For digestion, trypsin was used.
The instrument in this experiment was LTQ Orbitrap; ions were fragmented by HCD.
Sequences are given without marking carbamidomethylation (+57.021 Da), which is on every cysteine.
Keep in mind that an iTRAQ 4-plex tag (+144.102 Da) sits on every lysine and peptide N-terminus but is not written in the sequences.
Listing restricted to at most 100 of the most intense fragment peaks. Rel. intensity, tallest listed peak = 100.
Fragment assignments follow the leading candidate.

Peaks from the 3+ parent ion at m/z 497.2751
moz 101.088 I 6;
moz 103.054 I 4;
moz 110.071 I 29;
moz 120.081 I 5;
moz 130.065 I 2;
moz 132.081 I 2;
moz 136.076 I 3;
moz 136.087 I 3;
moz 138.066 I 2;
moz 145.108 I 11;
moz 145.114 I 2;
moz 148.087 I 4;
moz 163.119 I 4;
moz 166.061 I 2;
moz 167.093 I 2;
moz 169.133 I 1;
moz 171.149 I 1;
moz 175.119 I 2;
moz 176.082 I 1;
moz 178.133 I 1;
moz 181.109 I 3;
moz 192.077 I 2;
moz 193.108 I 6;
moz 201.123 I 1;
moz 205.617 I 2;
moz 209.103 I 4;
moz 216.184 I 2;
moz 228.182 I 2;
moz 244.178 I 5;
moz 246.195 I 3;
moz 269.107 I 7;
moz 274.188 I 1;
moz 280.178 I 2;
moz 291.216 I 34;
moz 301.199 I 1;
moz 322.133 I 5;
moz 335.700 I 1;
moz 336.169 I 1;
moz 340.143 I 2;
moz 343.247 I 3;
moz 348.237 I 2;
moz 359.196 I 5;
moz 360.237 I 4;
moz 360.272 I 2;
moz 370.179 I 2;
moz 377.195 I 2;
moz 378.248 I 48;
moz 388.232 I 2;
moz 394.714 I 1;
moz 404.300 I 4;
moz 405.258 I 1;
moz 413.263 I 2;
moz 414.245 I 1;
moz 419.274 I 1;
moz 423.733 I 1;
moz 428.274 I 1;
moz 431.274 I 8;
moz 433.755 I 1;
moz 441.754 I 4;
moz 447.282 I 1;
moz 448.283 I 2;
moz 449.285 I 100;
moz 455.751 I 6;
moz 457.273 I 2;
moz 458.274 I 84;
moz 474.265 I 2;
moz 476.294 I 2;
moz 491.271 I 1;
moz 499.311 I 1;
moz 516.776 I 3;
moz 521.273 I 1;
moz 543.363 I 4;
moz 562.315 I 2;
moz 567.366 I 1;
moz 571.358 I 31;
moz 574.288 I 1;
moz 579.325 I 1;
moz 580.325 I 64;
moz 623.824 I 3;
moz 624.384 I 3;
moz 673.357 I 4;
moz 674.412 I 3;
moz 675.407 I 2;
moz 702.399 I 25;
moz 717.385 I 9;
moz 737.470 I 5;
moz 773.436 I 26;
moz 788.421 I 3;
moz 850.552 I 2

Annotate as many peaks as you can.
m/z 291.216: y1
m/z 378.248: y2
m/z 449.285: y3
m/z 580.325: y4
m/z 717.385: y5
m/z 359.196: y5++
m/z 788.421: y6
m/z 394.714: y6++
m/z 516.776: y8++
m/z 574.288: y9++
m/z 623.824: y10++
m/z 244.178: b1
m/z 343.247: b2
m/z 458.274: b3
m/z 571.358: b4
m/z 702.399: b5
m/z 773.436: b6
m/z 455.751: b7++
m/z 521.273: b8++
m/z 274.188: y1-NH3
m/z 360.237: y2-H2O
m/z 431.274: y3-H2O
m/z 562.315: y4-H2O
m/z 216.184: a1
m/z 543.363: a4
m/z 491.271: precursor-H2O+++
m/z 181.109: int(AH-CO)
m/z 209.103: int(AH)
m/z 269.107: int(HM)
m/z 340.143: int(MAH)
m/z 110.071: Imm-H
m/z 145.108: intact tag

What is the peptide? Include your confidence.
VVDLMAHMASK, near certain, 99%

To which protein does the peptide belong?
Glyceraldehyde-3-phosphate dehydrogenase (GAPDH, P04406), residues 324 to 334.